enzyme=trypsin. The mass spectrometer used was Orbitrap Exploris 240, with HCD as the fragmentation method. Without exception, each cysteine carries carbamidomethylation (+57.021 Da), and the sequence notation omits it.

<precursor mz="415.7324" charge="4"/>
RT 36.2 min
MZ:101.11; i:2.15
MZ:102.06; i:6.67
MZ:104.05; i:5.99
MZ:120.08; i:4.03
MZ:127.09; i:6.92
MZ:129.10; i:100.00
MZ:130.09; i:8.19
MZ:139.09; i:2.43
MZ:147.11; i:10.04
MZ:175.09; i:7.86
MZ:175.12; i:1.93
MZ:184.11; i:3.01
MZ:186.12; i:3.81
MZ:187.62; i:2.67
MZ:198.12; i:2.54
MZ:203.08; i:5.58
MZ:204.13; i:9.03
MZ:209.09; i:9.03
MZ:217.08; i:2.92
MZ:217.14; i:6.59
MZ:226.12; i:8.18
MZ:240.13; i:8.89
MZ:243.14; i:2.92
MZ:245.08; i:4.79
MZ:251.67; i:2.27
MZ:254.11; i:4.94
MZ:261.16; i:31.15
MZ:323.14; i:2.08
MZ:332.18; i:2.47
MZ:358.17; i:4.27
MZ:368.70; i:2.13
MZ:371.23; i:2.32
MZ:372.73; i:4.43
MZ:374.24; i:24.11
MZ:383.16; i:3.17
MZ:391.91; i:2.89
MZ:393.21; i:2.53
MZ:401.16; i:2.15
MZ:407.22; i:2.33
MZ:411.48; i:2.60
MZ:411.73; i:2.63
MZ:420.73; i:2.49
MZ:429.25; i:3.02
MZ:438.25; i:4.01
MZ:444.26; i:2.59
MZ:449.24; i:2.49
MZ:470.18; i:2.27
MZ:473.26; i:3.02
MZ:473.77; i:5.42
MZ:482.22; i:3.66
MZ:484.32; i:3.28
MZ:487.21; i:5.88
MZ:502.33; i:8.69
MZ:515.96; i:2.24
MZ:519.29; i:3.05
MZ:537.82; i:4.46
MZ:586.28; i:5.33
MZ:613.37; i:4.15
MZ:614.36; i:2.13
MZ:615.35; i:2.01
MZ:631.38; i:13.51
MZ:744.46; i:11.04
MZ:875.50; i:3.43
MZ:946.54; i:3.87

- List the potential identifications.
  NKDEVKAMIEKLGGK
Est. probability: 0.99

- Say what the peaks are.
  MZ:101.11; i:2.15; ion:immonium K
MZ:102.06; i:6.67; ion:immonium E
MZ:104.05; i:5.99; ion:immonium M
MZ:120.08; i:4.03; ion:?
MZ:127.09; i:6.92; ion:?
MZ:129.10; i:100.00; ion:y1-H2O
MZ:130.09; i:8.19; ion:y1-NH3
MZ:139.09; i:2.43; ion:?
MZ:147.11; i:10.04; ion:y1
MZ:175.09; i:7.86; ion:int(AM-CO)
MZ:175.12; i:1.93; ion:?
MZ:184.11; i:3.01; ion:?
MZ:186.12; i:3.81; ion:y2-H2O
MZ:187.62; i:2.67; ion:y4++
MZ:198.12; i:2.54; ion:?
MZ:203.08; i:5.58; ion:int(AM)
MZ:204.13; i:9.03; ion:y2
MZ:209.09; i:9.03; ion:?
MZ:217.08; i:2.92; ion:int(DE-CO)
MZ:217.14; i:6.59; ion:?
MZ:226.12; i:8.18; ion:b2-NH3
MZ:240.13; i:8.89; ion:?
MZ:243.14; i:2.92; ion:b2
MZ:245.08; i:4.79; ion:int(DE)
MZ:251.67; i:2.27; ion:y5++
MZ:254.11; i:4.94; ion:?
MZ:261.16; i:31.15; ion:y3
MZ:323.14; i:2.08; ion:?
MZ:332.18; i:2.47; ion:?
MZ:358.17; i:4.27; ion:b3
MZ:368.70; i:2.13; ion:?
MZ:371.23; i:2.32; ion:int(IEK)
MZ:372.73; i:4.43; ion:y7++
MZ:374.24; i:24.11; ion:y4
MZ:383.16; i:3.17; ion:?
MZ:391.91; i:2.89; ion:y11+++
MZ:393.21; i:2.53; ion:b7++
MZ:401.16; i:2.15; ion:?
MZ:407.22; i:2.33; ion:?
MZ:411.48; i:2.60; ion:p-NH3++++
MZ:411.73; i:2.63; ion:p-NH3++++ isotope
MZ:420.73; i:2.49; ion:?
MZ:429.25; i:3.02; ion:y8-H2O++
MZ:438.25; i:4.01; ion:y8++
MZ:444.26; i:2.59; ion:int(KAMI)
MZ:449.24; i:2.49; ion:?
MZ:470.18; i:2.27; ion:b4-NH3
MZ:473.26; i:3.02; ion:y13+++
MZ:473.77; i:5.42; ion:y9++
MZ:482.22; i:3.66; ion:?
MZ:484.32; i:3.28; ion:?
MZ:487.21; i:5.88; ion:b4
MZ:502.33; i:8.69; ion:y5
MZ:515.96; i:2.24; ion:y14+++
MZ:519.29; i:3.05; ion:?
MZ:537.82; i:4.46; ion:y10++
MZ:586.28; i:5.33; ion:b5
MZ:613.37; i:4.15; ion:y6-H2O
MZ:614.36; i:2.13; ion:?
MZ:615.35; i:2.01; ion:?
MZ:631.38; i:13.51; ion:y6
MZ:744.46; i:11.04; ion:y7
MZ:875.50; i:3.43; ion:y8
MZ:946.54; i:3.87; ion:y9

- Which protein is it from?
  Poly [ADP-ribose] polymerase 1 (PARP1, P09874), residues 404 to 418.

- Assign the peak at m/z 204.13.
  m/z 204.13 is labelled y2, which refers to the last 2 residues (GK), charge 1+.

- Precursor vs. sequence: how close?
  The theoretical value, m/z 415.7329, yields a relative error of -1.2 ppm.

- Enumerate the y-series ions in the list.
  y1, y2, y3, y4, y5, y6, y7, y8, y9, y10, y11, y13 and y14.